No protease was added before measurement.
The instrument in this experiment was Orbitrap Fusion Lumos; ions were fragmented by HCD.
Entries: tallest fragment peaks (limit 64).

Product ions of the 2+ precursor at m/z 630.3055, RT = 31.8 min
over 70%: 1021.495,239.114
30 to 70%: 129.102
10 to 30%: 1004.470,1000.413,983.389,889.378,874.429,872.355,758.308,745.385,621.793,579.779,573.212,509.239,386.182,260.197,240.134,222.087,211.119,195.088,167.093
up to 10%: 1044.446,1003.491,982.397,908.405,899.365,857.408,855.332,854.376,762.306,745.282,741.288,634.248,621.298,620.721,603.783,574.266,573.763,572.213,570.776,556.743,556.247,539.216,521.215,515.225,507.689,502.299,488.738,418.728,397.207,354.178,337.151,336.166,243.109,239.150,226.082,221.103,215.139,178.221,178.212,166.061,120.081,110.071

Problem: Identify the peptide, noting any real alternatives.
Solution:
* THFENENQKL (99%)

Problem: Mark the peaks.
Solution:
imm(H)	110.071
imm(F)	120.081
a2	211.119
b2-18	221.103
b2	239.114
int(NQ)	243.109
y2	260.197
b3	386.182
y4	502.299
b4	515.225
b9-17^2	556.247
y9-18^2	570.776
y9^2	579.779
precursor-18^2	621.298
precursor-17^2	621.793
b6-17	741.288
y6	745.385
b6	758.308
b7-17	855.332
y7-17	857.408
b7	872.355
y7	874.429
b8-18	982.397
b8-17	983.389
b8	1000.413
y8-18	1003.491
y8-17	1004.470
y8	1021.495

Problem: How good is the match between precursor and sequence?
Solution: With a calculated m/z of 630.3044, the error comes to +1.8 ppm.

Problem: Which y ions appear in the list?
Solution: y2, y4, y6, y7, y8 and y9.

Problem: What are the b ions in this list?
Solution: b2, b3, b4, b6, b7 and b8.

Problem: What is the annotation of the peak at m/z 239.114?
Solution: At m/z 239.114: b2, corresponding to the first 2 residues (TH), charge 1+.